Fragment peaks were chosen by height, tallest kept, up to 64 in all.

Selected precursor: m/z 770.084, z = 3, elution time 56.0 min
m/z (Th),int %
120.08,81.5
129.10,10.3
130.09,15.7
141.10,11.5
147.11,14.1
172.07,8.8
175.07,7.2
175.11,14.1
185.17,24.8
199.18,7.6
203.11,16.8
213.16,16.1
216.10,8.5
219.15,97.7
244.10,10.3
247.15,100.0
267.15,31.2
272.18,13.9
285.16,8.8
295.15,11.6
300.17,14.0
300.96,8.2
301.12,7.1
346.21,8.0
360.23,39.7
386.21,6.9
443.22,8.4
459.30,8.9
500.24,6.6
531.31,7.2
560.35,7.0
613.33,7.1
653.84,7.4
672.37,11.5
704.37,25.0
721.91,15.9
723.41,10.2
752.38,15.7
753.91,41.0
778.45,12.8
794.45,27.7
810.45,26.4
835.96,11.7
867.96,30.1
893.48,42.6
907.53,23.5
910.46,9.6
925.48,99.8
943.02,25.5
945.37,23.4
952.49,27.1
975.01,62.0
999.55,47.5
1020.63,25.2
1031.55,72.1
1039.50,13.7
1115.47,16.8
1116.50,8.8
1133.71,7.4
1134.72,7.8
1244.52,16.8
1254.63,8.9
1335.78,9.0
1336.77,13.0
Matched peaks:
653.84: y11^2
704.37: y12^2
753.91: y13^2
810.45: y14^2
867.96: y15^2
925.48: y16^2
975.01: y17^2
1031.55: y18^2
247.15: b2
360.23: b3
459.30: b4
672.37: y12-CH4SO^2
721.91: y13-CH4SO^2
778.45: y14-CH4SO^2
835.96: y15-CH4SO^2
893.48: y16-CH4SO^2
943.02: y17-CH4SO^2
999.55: y18-CH4SO^2
219.15: a2
185.17: internal-VL-CO
213.16: internal-VL
216.10: internal-TN
285.16: internal-NVA
443.22: internal-LVDD
120.08: immonium F
Sequence: FVLVDDIVTNRPNVASVM[Oxidation]FR
P(correct): 0.90
Modified residues: oxidation on M18; Formula: C103H166N28O30S; Monoisotopic mass: 2307.2045 Da; Intensity explained: 65%; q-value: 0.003; Measured neutral mass: 2307.230 Da; Order not shown by the fragments: F1-V2, N10-R20

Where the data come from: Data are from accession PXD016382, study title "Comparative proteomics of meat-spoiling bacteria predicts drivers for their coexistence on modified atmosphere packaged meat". Experimental condition: material: bacterial cells; medium: meat simulation medium; time: exponential growth phase. The protease used was trypsin. Instrument = Q Exactive HF-X; fragmentation = HCD.